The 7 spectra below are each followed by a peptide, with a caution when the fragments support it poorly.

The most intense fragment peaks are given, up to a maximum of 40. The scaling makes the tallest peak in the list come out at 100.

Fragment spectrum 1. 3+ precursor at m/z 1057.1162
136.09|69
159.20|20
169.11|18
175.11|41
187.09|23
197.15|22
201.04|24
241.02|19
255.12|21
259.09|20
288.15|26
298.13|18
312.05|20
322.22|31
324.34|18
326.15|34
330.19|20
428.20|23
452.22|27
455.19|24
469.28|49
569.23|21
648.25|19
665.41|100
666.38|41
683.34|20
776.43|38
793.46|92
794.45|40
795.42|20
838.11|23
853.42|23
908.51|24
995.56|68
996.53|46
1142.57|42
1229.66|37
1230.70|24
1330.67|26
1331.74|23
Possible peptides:
1) ANS(+79.97)AEGGNGLEEDVSAEETSFSDQPVFFR: strong, 90%
2) ANSAEGGNGLEEDVS(+79.97)AEETSFSDQPVFFR: very weak, 10%
Fragment ions, assuming the first: y5 at 665.41, y6 at 793.46, y8 at 995.56, y3 at 469.28, y8 M+1 at 996.53, y9 at 1142.57, y1 at 175.11, y5 M+1 at 666.38, y6 M+1 at 794.45, y6-NH3 at 776.43, y10 at 1229.66, b4-H3PO4 at 326.15, y2 at 322.22, y3-NH3 at 452.22, y11 at 1330.67, y7 at 908.51, b5-H3PO4 at 455.19, y10 M+1 at 1230.70, b10-H3PO4 at 853.42, y11 M+1 at 1331.74, b3-H3PO4 at 255.12, b7-H3PO4 at 569.23, b8-H3PO4 at 683.34, b2-NH3 at 169.11

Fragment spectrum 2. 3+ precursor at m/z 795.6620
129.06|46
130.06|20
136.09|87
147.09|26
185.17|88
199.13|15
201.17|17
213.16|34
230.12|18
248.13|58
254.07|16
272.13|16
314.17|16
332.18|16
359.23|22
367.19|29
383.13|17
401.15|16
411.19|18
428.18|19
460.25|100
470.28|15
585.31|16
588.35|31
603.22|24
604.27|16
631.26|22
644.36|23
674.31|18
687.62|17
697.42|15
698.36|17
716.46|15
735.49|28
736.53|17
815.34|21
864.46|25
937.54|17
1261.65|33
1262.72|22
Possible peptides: no reliable match

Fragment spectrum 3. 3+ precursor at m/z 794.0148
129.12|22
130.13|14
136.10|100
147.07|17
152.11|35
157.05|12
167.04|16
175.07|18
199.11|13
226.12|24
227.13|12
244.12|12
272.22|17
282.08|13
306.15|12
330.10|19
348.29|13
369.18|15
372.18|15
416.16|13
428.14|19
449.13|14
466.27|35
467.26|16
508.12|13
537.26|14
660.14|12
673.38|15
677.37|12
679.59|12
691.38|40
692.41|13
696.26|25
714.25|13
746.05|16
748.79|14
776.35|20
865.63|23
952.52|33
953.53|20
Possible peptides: no confident match

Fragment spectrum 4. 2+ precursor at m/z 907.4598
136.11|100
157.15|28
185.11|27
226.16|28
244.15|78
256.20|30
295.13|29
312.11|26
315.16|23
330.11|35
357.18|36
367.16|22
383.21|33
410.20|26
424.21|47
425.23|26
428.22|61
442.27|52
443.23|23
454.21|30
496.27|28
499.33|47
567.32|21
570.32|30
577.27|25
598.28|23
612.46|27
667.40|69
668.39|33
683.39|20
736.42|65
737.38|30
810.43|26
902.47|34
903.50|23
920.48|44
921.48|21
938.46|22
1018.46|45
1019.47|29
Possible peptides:
1) ALGGELAAIPSS(+79.97)PQPTPK: strong, 90%
2) ALGGELAAIPS(+79.97)SPQPTPK: very weak, 5%
Fragment ions, assuming the first: y2 at 244.15, y6 at 667.40, y7-H3PO4 at 736.42, b5 at 428.22, y4 at 442.27, y4-H2O at 424.21, y9 at 1018.46, y9-H3PO4 at 920.48, y6 M+1 at 668.39, y5 at 570.32, y7-H3PO4 M+1 at 737.38, y9 M+1 at 1019.47, a2 at 157.15, y2-H2O at 226.16, b7 at 612.46, b2 at 185.11, b5-H2O at 410.20, b8 at 683.39

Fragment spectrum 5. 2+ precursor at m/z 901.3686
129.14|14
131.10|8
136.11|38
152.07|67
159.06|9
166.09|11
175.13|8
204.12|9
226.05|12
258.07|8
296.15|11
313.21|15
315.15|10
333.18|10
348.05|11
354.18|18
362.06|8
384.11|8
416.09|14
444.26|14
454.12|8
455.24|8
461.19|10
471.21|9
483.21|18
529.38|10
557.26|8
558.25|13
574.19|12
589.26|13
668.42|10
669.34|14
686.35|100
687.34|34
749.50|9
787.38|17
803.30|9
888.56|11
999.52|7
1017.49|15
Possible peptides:
1) SAS(+79.97)QDCIETTPGAQEGK: strong, 85%
2) S(+79.97)ASQDCIETTPGAQEGK: very weak, 10%
Fragment ions, assuming the first: y7 at 686.35, y7 M+1 at 687.34, y8 at 787.38, y10 at 1017.49, y7-NH3 at 669.34, y4-NH3 at 444.26, y1-H2O at 129.14, y6 at 589.26, b6-H3PO4 at 574.19, y9 at 888.56, y3-H2O at 315.15, y7-H2O at 668.42, y3 at 333.18, y4 at 461.19, y2 at 204.12, b2 at 159.06, b5-H3PO4 at 471.21, a2 at 131.10, b4 at 454.12, y10-H2O at 999.52

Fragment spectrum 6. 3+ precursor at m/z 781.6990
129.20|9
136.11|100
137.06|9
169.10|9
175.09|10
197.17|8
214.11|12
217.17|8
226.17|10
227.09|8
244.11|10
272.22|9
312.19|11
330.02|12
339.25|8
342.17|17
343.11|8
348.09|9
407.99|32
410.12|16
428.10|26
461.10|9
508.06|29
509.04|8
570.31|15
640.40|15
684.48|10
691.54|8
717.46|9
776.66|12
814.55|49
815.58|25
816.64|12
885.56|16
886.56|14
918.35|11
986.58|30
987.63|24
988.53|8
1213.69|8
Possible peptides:
1) ENS(+79.97)PSVS(+79.97)PTANITAPFGLKPR: very weak, 35%
2) ENS(+79.97)PSVSPT(+79.97)ANITAPFGLKPR: very weak, 30%
3) ENSPSVS(+79.97)PT(+79.97)ANITAPFGLKPR: very weak, 15%
4) ENSPS(+79.97)VS(+79.97)PTANITAPFGLKPR: very weak, 5%
Fragment ions, assuming the first: y7 at 814.55, y7^2 at 407.99, y9 at 986.58, b4 at 508.06, y7 M+1 at 815.58, b4-H3PO4 at 410.12, y8 at 885.56, y5 at 570.31, y15-H3PO4^2 at 776.66, y17^2 or y18-H3PO4^2 at 918.35, y1 at 175.09, b2 at 244.11, y13-H2O^2 at 684.48, b2-H2O at 226.17, y6 at 717.46, y2 at 272.22, y11 at 1213.69, b4 M+1 at 509.04, b3-H2O^2 at 197.17

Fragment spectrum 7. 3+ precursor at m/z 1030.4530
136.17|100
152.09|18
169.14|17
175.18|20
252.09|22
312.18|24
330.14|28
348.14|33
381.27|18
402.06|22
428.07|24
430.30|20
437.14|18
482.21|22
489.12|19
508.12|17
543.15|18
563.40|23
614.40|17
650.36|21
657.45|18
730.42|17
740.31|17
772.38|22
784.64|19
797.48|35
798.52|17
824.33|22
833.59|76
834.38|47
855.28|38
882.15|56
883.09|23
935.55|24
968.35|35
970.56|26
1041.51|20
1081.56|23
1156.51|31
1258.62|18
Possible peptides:
1) T(+79.97)PADDEEDILFPPPTLTDEDFSPFGSR as its M+1 isotope: very strong, 99%
Fragment ions: y15^2 at 833.59, y16^2 at 882.15, b8-H3PO4 at 855.28, b9-H3PO4 at 968.35, y7 at 797.48, y10 at 1156.51, y5 at 563.40, b10-H3PO4 at 1081.56, b3-H3PO4 at 252.09, b5-H3PO4 at 482.21, y6 at 650.36, y9 at 1041.51, y1 at 175.18, a4 at 437.14, y7 M+1 at 798.52, b7-H3PO4 at 740.31

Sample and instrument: Origin (species): Mus musculus. Tandem mass spectra were obtained on Orbitrap Fusion Lumos. MS2 resolution: low (0.5 m/z tolerance).